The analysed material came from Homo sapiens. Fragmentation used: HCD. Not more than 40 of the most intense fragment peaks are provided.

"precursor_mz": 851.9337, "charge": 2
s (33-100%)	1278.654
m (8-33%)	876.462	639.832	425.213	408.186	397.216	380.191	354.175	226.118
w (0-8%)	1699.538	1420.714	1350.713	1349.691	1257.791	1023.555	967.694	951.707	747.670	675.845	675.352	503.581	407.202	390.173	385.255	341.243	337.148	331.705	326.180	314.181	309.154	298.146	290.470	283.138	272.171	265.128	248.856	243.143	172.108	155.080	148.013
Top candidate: GPQAAPSAFPHQELPR
Match confidence: firm, 99%
Modified residues: none; Formula: C76H115N23O22; Calculated monoisotopic mass: 1701.8587 Da; Error: -3.4 ppm; Protein match: Lck-interacting transmembrane adapter 1 (LIME1, Q9H400); Location: 112-127; Taxon: Homo sapiens; Residues whose order the peaks leave open: G1-P2, P6-F9, P10-E13, P15-R16
Peaks accounted for:
| m/z | ion |
|---|---|
| 155.080 | b2 |
| 226.118 | internal PQ |
| 265.128 | b3-H2O |
| 272.171 | y2 |
| 283.138 | b3 |
| 326.180 | a4 |
| 337.148 | b4-NH3 |
| 354.175 | b4 |
| 385.255 | y3 |
| 397.216 | a5 |
| 407.202 | b5-H2O |
| 408.186 | b5-NH3 |
| 425.213 | b5 |
| 639.832 | y11^2 |
| 675.352 | y12^2 |
| 876.462 | y7 |
| 1278.654 | y11 |
| 1349.691 | y12 |
| 1420.714 | y13 |